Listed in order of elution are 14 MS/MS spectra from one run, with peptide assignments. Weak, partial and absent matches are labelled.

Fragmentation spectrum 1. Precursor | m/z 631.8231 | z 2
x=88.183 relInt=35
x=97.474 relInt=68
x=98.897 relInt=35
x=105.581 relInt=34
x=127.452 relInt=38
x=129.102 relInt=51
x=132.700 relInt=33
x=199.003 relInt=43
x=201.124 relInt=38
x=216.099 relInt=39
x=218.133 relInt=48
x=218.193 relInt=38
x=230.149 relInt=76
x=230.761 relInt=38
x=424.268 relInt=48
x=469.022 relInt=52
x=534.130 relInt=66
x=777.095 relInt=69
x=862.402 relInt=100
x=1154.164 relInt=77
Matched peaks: no ion series assigned
What it could be: not identified

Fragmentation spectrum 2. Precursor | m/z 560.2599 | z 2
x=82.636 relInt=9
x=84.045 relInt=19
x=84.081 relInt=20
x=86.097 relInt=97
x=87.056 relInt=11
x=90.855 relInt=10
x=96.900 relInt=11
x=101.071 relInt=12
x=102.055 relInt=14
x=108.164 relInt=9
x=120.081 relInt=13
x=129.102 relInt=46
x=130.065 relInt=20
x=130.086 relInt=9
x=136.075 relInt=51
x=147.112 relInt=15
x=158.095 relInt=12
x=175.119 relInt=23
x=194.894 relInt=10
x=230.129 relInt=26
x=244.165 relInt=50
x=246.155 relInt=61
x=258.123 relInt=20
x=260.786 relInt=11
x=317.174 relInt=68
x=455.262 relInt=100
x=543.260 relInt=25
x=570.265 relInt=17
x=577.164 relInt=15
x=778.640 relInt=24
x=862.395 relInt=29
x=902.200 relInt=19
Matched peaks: {"147.112": "y1", "244.165": "y2", "455.262": "y4", "862.395": "y7", "258.123": "b2", "129.102": "y1-H2O", "130.086": "y1-NH3", "230.129": "a2", "84.045": "immonium E-H2O", "84.081": "immonium K-NH3", "87.056": "immonium N", "102.055": "immonium E", "136.075": "immonium Y"}
What it could be:
1. WAYEDPNPK (confidence 75%)

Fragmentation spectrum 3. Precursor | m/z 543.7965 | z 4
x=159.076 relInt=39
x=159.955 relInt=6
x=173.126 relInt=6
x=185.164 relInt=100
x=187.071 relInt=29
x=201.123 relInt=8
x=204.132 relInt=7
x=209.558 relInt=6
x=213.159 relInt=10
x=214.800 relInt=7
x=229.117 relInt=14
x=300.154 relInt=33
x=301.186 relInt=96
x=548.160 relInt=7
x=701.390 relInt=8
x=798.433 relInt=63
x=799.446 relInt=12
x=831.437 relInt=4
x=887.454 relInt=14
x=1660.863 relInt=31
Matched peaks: {"204.132": "y2", "301.186": "y3", "798.433": "y8", "1660.863": "y15", "213.159": "b2", "185.164": "a2", "159.076": "int(SA)", "187.071": "int(DA)", "201.123": "int(LS)", "229.117": "int(ID)", "300.154": "int(IDA)"}
What it could be:
1. VIDALSNQYNKKPSAIEPGK (confidence 90%)
PTMs: none | Elemental formula: C96H158N26O31 | Precursor error: -0.8 ppm | Order taken from the database: V1-I2, D3-L5, S6-K12, P13-E17, G19-K20

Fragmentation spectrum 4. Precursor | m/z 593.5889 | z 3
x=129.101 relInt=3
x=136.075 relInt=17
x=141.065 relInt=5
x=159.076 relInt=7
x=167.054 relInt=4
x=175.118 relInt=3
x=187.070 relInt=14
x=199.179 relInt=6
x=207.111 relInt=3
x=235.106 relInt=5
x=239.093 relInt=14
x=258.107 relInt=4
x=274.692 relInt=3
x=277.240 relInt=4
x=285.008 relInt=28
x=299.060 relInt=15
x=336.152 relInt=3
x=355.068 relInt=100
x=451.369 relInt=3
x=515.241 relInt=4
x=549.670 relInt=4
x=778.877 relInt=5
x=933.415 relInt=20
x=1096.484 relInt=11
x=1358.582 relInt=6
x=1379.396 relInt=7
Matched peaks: {"175.118": "y1", "933.415": "y7", "1096.484": "y8", "1358.582": "y10", "187.070": "b2", "258.107": "b3", "159.076": "a2", "136.075": "immonium Y"}
What it could be:
1. ADAYDFYEEENEKR (confidence 90%)
PTMs: none | Elemental formula: C77H107N19O30 | Precursor error: +1.0 ppm | Order taken from the database: A1-D2, D5-F6, E8-K13

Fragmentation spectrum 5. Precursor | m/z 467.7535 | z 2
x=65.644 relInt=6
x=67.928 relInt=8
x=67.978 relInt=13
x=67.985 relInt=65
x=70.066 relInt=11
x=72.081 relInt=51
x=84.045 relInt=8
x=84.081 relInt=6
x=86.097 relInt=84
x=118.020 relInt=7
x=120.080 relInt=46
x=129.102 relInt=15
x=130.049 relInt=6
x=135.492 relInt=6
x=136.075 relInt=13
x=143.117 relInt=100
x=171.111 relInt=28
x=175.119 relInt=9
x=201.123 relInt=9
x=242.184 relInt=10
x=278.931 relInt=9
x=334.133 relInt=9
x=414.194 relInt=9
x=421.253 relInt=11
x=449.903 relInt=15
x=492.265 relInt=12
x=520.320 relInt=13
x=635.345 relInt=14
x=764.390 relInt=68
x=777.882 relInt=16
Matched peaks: {"175.119": "y1", "421.253": "y3", "520.320": "y4", "635.345": "y5", "764.390": "y6", "171.111": "b2", "143.117": "a2", "72.081": "immonium V", "84.045": "immonium E-H2O", "120.080": "immonium F"}
What it could be:
1. AVEDVFVR (confidence 90%)
PTMs: none | Elemental formula: C42H67N11O13 | Precursor error: +0.5 ppm | Order taken from the database: A1-V2, F6-V7

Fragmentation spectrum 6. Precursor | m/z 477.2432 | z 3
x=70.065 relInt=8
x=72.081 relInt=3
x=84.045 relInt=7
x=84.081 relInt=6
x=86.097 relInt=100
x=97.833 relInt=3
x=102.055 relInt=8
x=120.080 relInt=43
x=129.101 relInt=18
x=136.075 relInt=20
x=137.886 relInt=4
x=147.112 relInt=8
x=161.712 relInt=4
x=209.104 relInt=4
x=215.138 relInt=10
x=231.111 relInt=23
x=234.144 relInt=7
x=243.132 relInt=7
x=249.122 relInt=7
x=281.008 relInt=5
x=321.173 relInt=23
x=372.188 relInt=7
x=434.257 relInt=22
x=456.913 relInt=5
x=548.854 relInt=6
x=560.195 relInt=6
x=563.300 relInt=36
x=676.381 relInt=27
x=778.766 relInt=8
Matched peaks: {"147.112": "y1", "234.144": "y2", "321.173": "y3", "434.257": "y4", "563.300": "y5", "129.101": "y1-H2O", "215.138": "int(EI-CO)", "243.132": "int(EI)", "84.045": "immonium E-H2O", "84.081": "immonium K-NH3", "86.097": "immonium L/I", "102.055": "immonium E"}
What it could be:
1. THLKEEEEISSK (confidence 85%)
PTMs: none | Elemental formula: C60H100N16O24 | Precursor error: -1.3 ppm | Order taken from the database: T1-E7

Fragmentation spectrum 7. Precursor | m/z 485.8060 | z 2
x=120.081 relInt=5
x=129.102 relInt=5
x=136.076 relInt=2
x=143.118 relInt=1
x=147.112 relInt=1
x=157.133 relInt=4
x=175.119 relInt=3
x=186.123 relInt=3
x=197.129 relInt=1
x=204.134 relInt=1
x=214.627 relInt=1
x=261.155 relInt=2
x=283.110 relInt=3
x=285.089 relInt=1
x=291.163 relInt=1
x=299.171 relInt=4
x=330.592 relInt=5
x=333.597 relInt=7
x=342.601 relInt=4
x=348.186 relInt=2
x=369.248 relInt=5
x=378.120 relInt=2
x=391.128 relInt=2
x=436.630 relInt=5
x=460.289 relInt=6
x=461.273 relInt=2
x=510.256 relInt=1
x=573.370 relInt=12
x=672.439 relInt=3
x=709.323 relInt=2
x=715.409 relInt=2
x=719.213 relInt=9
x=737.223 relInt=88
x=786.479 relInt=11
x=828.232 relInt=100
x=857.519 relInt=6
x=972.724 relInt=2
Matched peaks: {"175.119": "y1", "460.289": "y4", "573.370": "y5", "672.439": "y6", "786.479": "y7", "857.519": "y8", "299.171": "b3", "157.133": "a2"}
What it could be:
1. IANVLTIAR (confidence 98%)
PTMs: none | Elemental formula: C43H79N13O12 | Precursor error: +0.3 ppm | Order taken from the database: T6-A8

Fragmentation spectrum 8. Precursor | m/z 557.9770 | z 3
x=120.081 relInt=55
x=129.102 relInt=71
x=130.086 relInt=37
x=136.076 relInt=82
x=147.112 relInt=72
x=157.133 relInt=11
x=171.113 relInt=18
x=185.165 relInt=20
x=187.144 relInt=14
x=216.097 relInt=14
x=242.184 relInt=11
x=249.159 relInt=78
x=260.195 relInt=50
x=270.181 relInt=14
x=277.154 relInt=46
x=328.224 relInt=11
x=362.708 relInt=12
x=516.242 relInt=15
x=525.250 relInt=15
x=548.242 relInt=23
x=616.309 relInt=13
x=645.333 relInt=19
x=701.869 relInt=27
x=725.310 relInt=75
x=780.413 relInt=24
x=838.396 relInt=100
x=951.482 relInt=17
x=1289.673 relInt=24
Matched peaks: {"147.112": "y1", "260.195": "y2", "187.144": "y3 2+", "645.333": "y11 2+", "701.869": "y12 2+", "171.113": "b2", "270.181": "b3", "129.102": "y1-H2O", "130.086": "y1-NH3", "242.184": "a3"}
What it could be:
1. LGVLDEENDKSVIIK (confidence 90%)
PTMs: none | Elemental formula: C73H126N18O26 | Precursor error: +0.1 ppm | Order taken from the database: L1-G2, D5-V12

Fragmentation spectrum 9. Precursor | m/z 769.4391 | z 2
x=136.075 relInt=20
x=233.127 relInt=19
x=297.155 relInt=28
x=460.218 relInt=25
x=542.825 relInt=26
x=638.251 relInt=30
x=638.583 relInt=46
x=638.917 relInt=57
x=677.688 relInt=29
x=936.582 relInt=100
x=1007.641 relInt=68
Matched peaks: {"936.582": "y8", "1007.641": "y9", "460.218": "b4", "233.127": "a2", "297.155": "int(PAQ)", "136.075": "immonium Y"}
What it could be:
1. YPAQAAPIIQQPIK (confidence 60%)

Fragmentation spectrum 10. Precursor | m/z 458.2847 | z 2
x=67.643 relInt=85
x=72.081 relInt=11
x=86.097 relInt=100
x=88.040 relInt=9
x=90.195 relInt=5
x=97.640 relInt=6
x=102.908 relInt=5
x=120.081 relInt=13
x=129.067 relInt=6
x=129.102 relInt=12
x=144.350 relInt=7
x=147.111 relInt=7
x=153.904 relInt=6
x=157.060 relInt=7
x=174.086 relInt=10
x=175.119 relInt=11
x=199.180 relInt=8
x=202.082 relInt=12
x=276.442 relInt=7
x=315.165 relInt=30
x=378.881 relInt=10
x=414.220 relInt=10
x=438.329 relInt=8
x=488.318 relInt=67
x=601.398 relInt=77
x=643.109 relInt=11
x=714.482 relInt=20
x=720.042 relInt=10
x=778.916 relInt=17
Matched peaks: {"175.119": "y1", "488.318": "y4", "601.398": "y5", "714.482": "y6", "202.082": "b2", "315.165": "b3", "174.086": "a2", "86.097": "immonium L/I"}
What it could be:
1. NSLISIIR (confidence 70%)

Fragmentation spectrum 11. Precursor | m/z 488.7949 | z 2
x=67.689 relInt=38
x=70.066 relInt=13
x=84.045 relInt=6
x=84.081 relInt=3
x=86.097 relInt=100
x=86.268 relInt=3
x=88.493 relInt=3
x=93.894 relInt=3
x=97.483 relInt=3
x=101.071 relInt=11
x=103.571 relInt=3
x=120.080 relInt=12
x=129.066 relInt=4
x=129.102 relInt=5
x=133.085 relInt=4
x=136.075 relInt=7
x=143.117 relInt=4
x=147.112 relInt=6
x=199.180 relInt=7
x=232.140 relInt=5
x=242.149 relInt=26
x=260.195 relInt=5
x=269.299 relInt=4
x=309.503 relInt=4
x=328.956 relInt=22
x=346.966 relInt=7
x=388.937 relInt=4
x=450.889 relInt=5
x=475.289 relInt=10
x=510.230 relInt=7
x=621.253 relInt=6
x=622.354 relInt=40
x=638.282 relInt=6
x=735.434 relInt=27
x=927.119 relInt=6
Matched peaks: {"147.112": "y1", "260.195": "y2", "475.289": "y4", "622.354": "y5", "735.434": "y6", "129.066": "b2", "242.149": "b3", "129.102": "y1-H2O", "101.071": "a2", "84.045": "immonium Q-NH3", "84.081": "immonium K-NH3", "86.097": "immonium L/I", "120.080": "immonium F"}
What it could be:
1. AGLLFSQLK (confidence 90%)
PTMs: none | Elemental formula: C46H77N11O12 | Precursor error: -0.1 ppm | Order taken from the database: A1-G2, S6-Q7

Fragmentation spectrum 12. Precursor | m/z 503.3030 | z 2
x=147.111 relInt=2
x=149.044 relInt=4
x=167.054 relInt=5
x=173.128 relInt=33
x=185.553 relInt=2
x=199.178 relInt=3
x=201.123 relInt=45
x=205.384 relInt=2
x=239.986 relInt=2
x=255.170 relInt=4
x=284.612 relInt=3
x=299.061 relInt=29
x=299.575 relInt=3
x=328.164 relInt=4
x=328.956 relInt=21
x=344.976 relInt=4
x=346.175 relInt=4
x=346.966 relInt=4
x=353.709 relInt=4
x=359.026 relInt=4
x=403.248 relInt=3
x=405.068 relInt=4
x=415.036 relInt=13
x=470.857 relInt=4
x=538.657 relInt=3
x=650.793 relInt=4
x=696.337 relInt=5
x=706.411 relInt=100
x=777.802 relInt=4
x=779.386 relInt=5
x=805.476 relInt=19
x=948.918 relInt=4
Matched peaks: {"147.111": "y1", "706.411": "y6", "353.709": "y6 2+", "805.476": "y7", "403.248": "y7 2+", "201.123": "b2", "173.128": "a2", "328.164": "int(PTF-H2O)", "346.175": "int(PTF)"}
What it could be:
1. SLVPTFITK (confidence 30%)

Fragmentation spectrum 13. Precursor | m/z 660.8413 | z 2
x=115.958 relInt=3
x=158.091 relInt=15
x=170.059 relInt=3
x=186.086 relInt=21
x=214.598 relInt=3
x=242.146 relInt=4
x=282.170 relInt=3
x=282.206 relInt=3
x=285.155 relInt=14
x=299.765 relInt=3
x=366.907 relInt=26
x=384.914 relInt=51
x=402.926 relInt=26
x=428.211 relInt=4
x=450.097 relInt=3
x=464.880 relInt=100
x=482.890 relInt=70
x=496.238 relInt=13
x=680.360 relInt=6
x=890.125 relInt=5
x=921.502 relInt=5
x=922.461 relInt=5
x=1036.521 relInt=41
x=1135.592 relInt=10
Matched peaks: {"496.238": "y4", "680.360": "y6", "921.502": "y8", "1036.521": "y9", "1135.592": "y10", "186.086": "b2", "285.155": "b3", "922.461": "b9-H2O", "158.091": "a2", "428.211": "int(DLQA)"}
What it could be:
1. NAVDLQAIDFSK (confidence 90%)
PTMs: none | Elemental formula: C58H93N15O20 | Precursor error: -3.1 ppm | Order taken from the database: N1-A2, L5-Q6, A7-I8, D9-K12

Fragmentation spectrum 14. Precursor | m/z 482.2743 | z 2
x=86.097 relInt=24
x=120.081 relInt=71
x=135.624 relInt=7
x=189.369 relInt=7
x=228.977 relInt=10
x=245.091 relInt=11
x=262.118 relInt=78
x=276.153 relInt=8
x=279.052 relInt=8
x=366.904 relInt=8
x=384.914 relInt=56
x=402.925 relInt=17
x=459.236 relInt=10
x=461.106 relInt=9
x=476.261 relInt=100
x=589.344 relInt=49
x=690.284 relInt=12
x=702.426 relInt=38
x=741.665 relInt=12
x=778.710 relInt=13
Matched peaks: {"476.261": "y4", "589.344": "y5", "702.426": "y6", "262.118": "b2", "459.236": "y4-NH3", "245.091": "b2-NH3", "86.097": "immonium L/I", "120.081": "immonium F"}
What it could be:
1. FNILPGFR (confidence 80%)

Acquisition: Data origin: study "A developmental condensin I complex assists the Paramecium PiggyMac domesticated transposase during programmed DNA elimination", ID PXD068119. The sample is from Paramecium tetraurelia. Digestion: trypsin. Analysis was carried out on timsTOF Pro 2.